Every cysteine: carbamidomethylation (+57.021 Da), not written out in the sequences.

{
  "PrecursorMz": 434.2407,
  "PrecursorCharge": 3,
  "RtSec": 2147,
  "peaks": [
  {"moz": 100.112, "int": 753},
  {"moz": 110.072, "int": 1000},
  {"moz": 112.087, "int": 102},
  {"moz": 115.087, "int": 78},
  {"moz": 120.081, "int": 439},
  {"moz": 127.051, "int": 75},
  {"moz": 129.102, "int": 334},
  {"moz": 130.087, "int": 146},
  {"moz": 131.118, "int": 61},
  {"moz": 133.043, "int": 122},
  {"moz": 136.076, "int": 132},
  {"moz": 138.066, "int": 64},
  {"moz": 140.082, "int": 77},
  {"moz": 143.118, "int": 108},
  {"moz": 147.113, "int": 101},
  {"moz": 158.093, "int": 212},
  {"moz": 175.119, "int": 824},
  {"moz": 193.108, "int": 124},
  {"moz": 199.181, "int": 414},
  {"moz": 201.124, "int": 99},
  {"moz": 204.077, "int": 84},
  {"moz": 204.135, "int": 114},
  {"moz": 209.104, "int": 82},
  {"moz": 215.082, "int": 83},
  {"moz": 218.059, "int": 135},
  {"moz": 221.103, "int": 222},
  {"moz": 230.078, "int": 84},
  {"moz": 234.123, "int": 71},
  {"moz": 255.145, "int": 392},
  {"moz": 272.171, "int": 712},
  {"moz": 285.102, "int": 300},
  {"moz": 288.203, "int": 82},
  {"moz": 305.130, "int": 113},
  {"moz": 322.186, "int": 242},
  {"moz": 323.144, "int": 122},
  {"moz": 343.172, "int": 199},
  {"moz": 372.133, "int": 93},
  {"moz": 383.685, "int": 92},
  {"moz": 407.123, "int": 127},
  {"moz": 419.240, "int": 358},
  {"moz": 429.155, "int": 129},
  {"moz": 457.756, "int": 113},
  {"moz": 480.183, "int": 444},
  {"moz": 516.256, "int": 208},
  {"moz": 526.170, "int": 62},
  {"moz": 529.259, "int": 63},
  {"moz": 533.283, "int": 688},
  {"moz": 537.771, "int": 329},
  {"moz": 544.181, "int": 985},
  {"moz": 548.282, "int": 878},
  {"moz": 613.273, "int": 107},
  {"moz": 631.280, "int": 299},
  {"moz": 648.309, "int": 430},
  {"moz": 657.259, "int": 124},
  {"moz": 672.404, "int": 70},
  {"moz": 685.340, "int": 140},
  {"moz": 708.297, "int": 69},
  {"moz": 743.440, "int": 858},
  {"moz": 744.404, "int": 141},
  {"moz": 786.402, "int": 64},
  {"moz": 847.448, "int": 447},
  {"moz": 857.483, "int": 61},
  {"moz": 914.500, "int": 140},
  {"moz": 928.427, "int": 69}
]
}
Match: LICGIERPSAGK
Est. probability: 0.90
Mods: only the fixed ones; Chemical formula: C55H97N17O17S; Calculated mass: 1299.6969 Da; Error: +2.6 ppm; Intensity explained: 14%; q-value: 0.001; Order taken from the database: E6-A10
Fragment matches: imm(R-NH3) at 112.087, y1-H2O at 129.102, y1-NH3 at 130.087, imm(C(cam)) at 133.043, y1 at 147.113, a2 at 199.181, y2 at 204.135, y9 2+ at 457.756, y10-NH3 2+ at 529.259, y10 2+ at 537.771, y7 at 744.404, y8 at 857.483, y9 at 914.500

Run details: Protein cleavage by trypsin. Fragmentation by HCD; spectra measured on Q Exactive HF.